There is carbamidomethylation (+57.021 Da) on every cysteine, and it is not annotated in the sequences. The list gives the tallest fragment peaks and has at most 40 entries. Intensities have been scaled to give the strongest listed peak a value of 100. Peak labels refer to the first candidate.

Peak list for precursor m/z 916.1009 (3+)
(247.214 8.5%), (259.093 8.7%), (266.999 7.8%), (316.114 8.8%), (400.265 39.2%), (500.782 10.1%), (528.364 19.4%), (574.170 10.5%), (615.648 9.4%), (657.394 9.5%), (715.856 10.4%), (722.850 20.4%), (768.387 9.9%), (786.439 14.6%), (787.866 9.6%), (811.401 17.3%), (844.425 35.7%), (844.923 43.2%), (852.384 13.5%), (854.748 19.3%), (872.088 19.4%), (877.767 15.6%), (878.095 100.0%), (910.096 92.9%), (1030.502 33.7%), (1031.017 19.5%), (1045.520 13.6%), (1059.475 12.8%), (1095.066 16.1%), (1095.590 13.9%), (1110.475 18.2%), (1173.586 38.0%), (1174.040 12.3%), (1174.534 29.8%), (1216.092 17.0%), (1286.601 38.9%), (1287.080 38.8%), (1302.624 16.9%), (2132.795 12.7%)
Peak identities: y3 +PKR (400.265), y4 +K (528.364), y5 +E (657.394), y6 +E (786.439), y9 +EEE (1173.586), y10 +E (1302.624), y11^2+ +K (715.856), y13^2+ +KE (844.425), y16^2+ +KED (1030.502), y19^2+ +ENK (1216.092), y21^3+ +AE (877.767), b3 +DAE (316.114), b9 (1059.475), b12^2+ +KEK (722.850), b19^2+ (1174.040), b21^2+ +PK (1286.601), prec-H2O^3+ (910.096), int(EE) (259.093), y13^2+ isotope (844.923), b19^2+ isotope (1174.534)
Peptide: DAEENKKEDKEKEEEEEEKPKR
Assignment confidence: 0.90
Alternatives: none
Modified residues: none
Elemental formula: C112H184N32O48
Monoisotopic mass: 2745.2941 Da
Mass error: -4.8 ppm
Protein match: Caldesmon (CALD1, Q05682)
Observed mass: 2745.281 Da
Order not shown by the fragments: A2-E3, E4-K6, K7-D9, K10-E11, P20-K21

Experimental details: Biological source: Homo sapiens. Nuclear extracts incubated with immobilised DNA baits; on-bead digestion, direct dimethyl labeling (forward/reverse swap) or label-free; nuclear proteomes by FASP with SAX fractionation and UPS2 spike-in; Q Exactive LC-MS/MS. Sample details: material: peripheral blood mononuclear cell nuclear extract; treatment: none (nuclear proteome); extract: nuclear extract, FASP digest; method: label-free, SAX fractionation; fraction: SAX pH 4. Cleaved with trypsin. Note that fragmentation was by HCD.